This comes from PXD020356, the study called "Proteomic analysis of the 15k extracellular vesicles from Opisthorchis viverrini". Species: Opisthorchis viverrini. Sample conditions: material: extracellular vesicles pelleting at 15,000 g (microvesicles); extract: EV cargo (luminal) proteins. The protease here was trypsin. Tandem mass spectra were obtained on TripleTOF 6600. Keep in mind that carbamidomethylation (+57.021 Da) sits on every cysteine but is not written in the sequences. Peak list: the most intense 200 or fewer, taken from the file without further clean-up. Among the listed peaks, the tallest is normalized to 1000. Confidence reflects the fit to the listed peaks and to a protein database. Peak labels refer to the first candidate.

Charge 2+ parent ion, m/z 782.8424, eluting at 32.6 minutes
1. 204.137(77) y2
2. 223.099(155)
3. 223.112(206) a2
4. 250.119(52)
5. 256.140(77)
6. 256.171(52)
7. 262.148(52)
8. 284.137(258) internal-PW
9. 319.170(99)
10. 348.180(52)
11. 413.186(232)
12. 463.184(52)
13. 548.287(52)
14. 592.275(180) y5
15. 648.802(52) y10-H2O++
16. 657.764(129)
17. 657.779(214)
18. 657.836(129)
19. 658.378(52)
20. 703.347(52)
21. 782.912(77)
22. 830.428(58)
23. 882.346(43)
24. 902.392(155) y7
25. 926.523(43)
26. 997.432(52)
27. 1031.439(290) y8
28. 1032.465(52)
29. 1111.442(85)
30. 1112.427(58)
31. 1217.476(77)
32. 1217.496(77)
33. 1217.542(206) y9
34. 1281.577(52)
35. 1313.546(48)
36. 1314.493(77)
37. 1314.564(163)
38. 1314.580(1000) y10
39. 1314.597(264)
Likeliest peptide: SYPWEFYCLDGK
Conf.: almost certain, 99%
Mods: only the fixed ones
Theoretical neutral mass: 1563.6704 Da
Mass error: -0.1 ppm
Explained intensity: 48%
Protein match: Serpin domain-containing protein (T265_11935, A0A074YX56)
Protein's organism: Opisthorchis viverrini
Observed mass: 1563.670 Da
Stretches of unproven order: S1-Y2, F6-Y7, C8-D10, G11-K12